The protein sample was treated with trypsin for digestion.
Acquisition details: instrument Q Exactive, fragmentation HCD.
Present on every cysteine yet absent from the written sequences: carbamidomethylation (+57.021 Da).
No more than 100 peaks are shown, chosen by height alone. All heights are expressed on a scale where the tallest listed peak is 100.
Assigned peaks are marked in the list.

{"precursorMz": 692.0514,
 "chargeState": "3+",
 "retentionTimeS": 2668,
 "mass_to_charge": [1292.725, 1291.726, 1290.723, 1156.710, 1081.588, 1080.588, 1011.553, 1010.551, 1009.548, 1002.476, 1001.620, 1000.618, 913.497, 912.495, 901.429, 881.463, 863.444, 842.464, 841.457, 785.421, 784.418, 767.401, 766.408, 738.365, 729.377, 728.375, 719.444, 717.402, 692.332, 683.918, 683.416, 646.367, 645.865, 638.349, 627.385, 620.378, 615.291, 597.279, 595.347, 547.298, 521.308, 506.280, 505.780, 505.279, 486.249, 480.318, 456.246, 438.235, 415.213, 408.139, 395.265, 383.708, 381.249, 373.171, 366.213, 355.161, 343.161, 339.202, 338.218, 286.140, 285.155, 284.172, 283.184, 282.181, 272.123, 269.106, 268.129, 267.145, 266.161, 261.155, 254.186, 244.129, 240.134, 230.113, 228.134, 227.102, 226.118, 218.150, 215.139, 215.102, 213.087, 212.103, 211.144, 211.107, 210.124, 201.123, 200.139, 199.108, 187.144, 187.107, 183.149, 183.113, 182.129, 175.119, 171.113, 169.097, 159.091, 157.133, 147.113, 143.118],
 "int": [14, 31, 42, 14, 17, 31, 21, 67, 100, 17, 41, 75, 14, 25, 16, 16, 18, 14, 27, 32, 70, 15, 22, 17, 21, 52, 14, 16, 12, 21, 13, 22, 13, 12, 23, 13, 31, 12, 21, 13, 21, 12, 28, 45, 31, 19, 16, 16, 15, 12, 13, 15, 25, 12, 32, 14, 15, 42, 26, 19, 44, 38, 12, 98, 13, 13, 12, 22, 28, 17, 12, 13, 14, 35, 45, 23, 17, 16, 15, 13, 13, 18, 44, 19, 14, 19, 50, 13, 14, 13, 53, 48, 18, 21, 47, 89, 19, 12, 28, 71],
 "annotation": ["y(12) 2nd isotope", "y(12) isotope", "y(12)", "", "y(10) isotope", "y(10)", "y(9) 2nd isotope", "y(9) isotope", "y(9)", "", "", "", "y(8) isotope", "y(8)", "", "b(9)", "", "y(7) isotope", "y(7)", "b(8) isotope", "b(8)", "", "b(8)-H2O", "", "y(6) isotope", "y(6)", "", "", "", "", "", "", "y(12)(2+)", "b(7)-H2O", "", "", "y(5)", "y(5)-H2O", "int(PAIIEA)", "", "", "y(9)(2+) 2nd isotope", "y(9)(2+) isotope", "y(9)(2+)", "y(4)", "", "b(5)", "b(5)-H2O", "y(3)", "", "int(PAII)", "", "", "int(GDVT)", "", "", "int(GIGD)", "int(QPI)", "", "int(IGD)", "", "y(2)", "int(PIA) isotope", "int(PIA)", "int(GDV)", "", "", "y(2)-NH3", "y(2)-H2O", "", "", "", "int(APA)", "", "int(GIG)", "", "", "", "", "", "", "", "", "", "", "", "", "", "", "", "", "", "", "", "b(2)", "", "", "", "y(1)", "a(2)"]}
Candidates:
1. LGIGDVTQPIAPAIIEAMHK [0.99]
Mods: none; Formula: C93H156N24O27S; Calculated mass: 2073.1292 Da; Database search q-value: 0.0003; Protein match: LL-diaminopimelate aminotransferase (dapL, A0A6L6L0T9); Position in protein: 39-58